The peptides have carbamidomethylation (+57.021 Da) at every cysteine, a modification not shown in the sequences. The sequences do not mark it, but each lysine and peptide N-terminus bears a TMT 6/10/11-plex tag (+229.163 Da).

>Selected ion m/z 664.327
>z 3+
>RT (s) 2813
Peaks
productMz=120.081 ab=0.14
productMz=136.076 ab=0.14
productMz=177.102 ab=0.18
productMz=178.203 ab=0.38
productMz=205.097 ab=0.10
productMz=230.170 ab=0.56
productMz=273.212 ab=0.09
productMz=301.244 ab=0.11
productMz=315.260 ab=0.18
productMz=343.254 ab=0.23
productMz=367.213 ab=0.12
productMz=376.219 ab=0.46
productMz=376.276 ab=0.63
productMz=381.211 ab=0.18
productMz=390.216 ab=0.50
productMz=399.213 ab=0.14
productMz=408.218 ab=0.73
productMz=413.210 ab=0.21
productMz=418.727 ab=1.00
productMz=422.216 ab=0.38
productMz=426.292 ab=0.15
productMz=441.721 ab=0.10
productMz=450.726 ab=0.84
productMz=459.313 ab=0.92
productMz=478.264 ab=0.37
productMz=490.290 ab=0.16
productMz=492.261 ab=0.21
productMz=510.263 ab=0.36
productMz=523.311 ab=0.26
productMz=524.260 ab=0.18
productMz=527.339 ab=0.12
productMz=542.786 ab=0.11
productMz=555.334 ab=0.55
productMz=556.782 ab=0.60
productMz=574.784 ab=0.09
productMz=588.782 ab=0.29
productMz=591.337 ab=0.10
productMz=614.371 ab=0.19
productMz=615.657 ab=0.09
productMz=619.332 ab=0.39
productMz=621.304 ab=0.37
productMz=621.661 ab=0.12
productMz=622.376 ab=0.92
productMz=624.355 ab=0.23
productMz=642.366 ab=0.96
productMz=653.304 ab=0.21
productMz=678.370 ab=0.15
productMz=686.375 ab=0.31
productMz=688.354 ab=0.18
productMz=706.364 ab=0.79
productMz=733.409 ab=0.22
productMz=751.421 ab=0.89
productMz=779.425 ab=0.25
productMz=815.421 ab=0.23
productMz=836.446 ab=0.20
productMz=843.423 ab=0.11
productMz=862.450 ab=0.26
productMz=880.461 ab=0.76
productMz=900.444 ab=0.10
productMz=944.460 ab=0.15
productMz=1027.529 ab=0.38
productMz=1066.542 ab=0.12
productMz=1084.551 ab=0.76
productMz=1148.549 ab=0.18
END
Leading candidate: LM(ox)ESHGFEEYM(ox)K, very high, 99%
Mods: oxidation on M2 and oxidation on M11
Molecular formula: C82[13C]8H137N17[15N]2O27S2
Explained intensity: 66%
Bonds covered: 11 of 11
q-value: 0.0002
Precursor neutral mass: 1989.959 Da
Residues the ladder does not order: none
Matched peaks:
- b4-CH4SO+, 642.366
- y3-CH4SO+, 622.376
- y2-CH4SO+, 459.313
- y4-CH4SO+, 751.421
- b6++, 450.726
- b4+, 706.364
- y7-CH4SO+, 1084.551
- y5-CH4SO+, 880.461
- y1+, 376.276
- tag ion, 230.170
- b3-CH4SO+, 555.334
- b3+, 619.332
- y6-CH4SO+, 1027.529
- b5++, 422.216
- y3+, 686.375
- b8++, 588.782
- y2+, 523.311
- b5-CH4SO+, 779.425
- y4+, 815.421
- b1+, 343.254
- b9++, 653.304
- b5-H2O++, 413.210
- b6-CH4SO+, 836.446
- b4-H2O+, 688.354
- b7++, 524.260
- a1+, 315.260
- y7+, 1148.549
- b2+, 490.290
- b2-CH4SO+, 426.292
- a4+, 678.370
- y5+, 944.460
- Imm-Y, 136.076
- Imm-F, 120.081
- b5+, 843.423
- b6+, 900.444
- a3+, 591.337
- b6-H2O++, 441.721
- y7++, 574.784

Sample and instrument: The sample was taken from Mus musculus. The sample: run type: fraction series; material: liver; genotype: Hlcs floxed; time: 24 h fasted; tmt mix: eGFP-injected control and iCre-injected Hlcs liver knockout; fraction: 13. Cleavage enzyme: trypsin. Instrument: Orbitrap Fusion Lumos, HCD.